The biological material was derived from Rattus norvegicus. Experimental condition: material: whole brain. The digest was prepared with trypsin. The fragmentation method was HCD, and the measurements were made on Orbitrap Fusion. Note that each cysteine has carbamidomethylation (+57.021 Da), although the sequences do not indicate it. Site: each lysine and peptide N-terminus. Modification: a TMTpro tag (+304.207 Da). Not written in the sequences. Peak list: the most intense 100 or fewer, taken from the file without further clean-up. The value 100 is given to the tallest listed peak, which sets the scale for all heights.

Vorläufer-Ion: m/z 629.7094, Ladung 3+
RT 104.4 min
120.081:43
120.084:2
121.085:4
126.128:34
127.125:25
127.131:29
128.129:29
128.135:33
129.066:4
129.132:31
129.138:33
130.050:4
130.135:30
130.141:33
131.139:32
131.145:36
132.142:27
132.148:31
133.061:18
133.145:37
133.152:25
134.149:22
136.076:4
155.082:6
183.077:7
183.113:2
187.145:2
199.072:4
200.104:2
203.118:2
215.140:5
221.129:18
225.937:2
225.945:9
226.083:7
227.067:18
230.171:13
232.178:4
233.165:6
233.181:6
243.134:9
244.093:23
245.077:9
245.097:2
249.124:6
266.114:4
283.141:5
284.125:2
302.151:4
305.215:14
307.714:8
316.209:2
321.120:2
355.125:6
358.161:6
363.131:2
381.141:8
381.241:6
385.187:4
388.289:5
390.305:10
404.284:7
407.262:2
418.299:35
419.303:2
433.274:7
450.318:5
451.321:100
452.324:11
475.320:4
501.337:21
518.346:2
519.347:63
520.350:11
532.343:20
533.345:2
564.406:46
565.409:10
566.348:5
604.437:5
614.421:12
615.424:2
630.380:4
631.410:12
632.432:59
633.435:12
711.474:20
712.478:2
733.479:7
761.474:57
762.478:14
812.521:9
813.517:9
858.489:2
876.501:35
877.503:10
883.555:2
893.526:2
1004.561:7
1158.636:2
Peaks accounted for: [(451.32, "y1+ +K"), (564.41, "y2+ +I"), (711.47, "y3+ +F"), (812.52, "y4+ +T"), (883.56, "y5+ +A"), (418.30, "b1+ +L"), (519.35, "b2+ +T"), (632.43, "b3+ +L"), (761.47, "b4+ +E"), (876.50, "b5+ +D"), (1004.56, "b6+ +Q"), (433.27, "y5-H2O++"), (501.34, "b2-H2O+"), (614.42, "b3-H2O+"), (858.49, "b5-H2O+"), (1158.64, "b8-H2O+"), (390.31, "a1+"), (604.44, "a3+"), (733.48, "a4+"), (187.15, "int TL-CO"), (200.10, "int QA"), (215.14, "int TL"), (221.13, "int TF-CO"), (227.07, "int ED-H2O"), (243.13, "int LE"), (244.09, "int DQ"), (245.08, "int ED"), (249.12, "int TF"), (358.16, "int LED"), (120.08, "imm. F"), (305.22, "intact tag"), (126.13, "reporter ion"), (127.13, "reporter ion"), (127.13, "reporter ion"), (128.13, "reporter ion"), (128.14, "reporter ion"), (129.13, "reporter ion"), (129.14, "reporter ion"), (130.14, "reporter ion"), (130.14, "reporter ion"), (131.14, "reporter ion"), (131.15, "reporter ion"), (132.14, "reporter ion"), (132.15, "reporter ion"), (133.15, "reporter ion"), (133.15, "reporter ion"), (134.15, "reporter ion"), (121.09, "imm. F iso1"), (245.10, "int DQ iso1"), (419.30, "b1+ iso1"), (452.32, "y1+ iso1"), (520.35, "b2+ iso1"), (565.41, "y2+ iso1"), (615.42, "b3-H2O+ iso1"), (633.44, "b3+ iso1"), (712.48, "y3+ iso1"), (762.48, "b4+ iso1"), (877.50, "b5+ iso1")]
Possible peptides:
1) LTLEDQATFIK (prob. 99%)
Modified residues: only the fixed ones
Elemental formula: C74[13C]14H145N15[15N]4O25
Monoisotopic mass: 1886.1010 Da
Intensity explained: 84%
Bonds covered: 10 of 10
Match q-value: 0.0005
Organism: Rattus norvegicus
Neutral mass: 1886.106 Da
Order taken from the database: none